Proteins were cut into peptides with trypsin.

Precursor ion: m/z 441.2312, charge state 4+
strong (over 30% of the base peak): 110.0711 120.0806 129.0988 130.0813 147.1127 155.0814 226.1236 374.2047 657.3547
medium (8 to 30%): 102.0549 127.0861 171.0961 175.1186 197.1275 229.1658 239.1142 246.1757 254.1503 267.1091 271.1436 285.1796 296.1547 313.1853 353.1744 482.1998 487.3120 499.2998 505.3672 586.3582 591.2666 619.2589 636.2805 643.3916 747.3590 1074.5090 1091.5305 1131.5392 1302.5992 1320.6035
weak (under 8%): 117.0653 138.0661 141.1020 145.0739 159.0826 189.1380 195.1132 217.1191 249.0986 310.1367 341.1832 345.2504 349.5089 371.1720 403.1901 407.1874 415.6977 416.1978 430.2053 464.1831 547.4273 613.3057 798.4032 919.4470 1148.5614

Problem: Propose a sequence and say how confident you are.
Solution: HESQHKPQFGSGPVVK (prob. 99%)

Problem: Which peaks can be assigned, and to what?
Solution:
y1 147.1127
y3 345.2504
y6 586.3582
b2 267.1091
b4 482.1998
b5 619.2589
b5++ 310.1367
b6 747.3590
b12 1320.6035
y7-H2O++ 313.1853
b2-H2O 249.0986
b4-H2O 464.1831
b12-H2O 1302.5992
a2 239.1142
a5 591.2666
int GPV 254.1503
int SGPV 341.1832
immonium E 102.0549
immonium H 110.0711
immonium F 120.0806

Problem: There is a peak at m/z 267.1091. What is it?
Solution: The ion observed at m/z 267.1091 is b2. It represents the first 2 residues (HE), charge 1+.